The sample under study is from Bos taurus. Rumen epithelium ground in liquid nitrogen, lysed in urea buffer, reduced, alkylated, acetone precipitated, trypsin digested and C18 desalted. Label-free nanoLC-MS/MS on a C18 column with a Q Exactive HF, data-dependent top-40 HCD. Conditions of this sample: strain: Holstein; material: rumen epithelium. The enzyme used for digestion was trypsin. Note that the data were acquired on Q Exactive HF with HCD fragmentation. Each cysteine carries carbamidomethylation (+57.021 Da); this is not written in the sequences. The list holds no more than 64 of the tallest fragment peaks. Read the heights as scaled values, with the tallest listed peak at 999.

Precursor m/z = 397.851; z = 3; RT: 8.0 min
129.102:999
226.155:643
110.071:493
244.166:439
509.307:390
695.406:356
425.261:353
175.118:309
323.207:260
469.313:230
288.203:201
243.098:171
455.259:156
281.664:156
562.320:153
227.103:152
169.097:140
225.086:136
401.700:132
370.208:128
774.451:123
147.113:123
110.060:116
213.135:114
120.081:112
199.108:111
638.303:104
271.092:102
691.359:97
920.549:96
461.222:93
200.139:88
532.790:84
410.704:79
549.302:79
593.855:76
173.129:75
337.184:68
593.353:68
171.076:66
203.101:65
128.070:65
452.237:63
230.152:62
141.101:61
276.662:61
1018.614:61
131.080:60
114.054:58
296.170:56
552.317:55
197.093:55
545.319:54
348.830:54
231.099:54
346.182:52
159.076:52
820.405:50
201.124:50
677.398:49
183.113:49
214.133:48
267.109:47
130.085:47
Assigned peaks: y1 at 175.118 | y2 at 288.203 | y3 at 425.261 | y3(2+) at 213.135 | y4 at 562.320 | y4(2+) at 281.664 | y5 at 691.359 | y5(2+) at 346.182 | y6 at 820.405 | y6(2+) at 410.704 | b2 at 271.092 | y5-H2O(2+) at 337.184 | y6-H2O(2+) at 401.700 | a1 at 128.070 | a2 at 243.098 | imm. H at 110.071
Shortlist:
1. (+26.02)-EDTEEHHLR: fair, 65%
Measured neutral mass: 1190.531 Da